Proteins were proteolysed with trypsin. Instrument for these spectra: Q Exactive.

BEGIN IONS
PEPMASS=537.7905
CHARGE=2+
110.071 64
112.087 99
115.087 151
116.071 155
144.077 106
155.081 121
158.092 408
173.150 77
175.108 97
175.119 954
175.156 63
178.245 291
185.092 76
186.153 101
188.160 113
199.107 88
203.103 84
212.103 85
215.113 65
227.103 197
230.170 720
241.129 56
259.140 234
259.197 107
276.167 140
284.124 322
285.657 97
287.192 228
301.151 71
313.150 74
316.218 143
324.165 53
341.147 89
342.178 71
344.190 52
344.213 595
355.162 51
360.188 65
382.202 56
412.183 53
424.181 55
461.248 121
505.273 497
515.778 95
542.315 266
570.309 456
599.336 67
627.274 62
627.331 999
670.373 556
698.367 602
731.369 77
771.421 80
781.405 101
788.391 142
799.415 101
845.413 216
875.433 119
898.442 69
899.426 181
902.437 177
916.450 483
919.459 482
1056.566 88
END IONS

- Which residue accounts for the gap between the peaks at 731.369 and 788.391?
  The spacing comes out at 57.022. That corresponds to glycine (G), residue mass 57.021.

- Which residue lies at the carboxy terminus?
  Arginine (R)

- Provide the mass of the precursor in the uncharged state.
  1073.566 Da, obtained as 2 × (m/z − 1.00728).

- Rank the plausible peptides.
  (+229.16)-GGPEGATTR - almost certain, 99%

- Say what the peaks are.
  112.087  immonium R-NH3
155.081  int GP
158.092  y1-NH3
175.108  int TT-CO
175.119  y1
185.092  int TT-H2O
199.107  int PE-CO
203.103  int TT
227.103  int PE
230.170  whole tag
259.140  y2-NH3
259.197  a1
276.167  y2
284.124  int GPE
287.192  b1
316.218  a2
341.147  int GPEG
344.213  b2
355.162  int PEGA
360.188  y3-NH3
505.273  y5
542.315  a4
570.309  b4
599.336  a5
627.331  b5
670.373  a6
698.367  b6
731.369  y7
771.421  a7
781.405  b7-H2O
788.391  y8
799.415  b7

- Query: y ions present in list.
  y1, y2, y5, y7 and y8.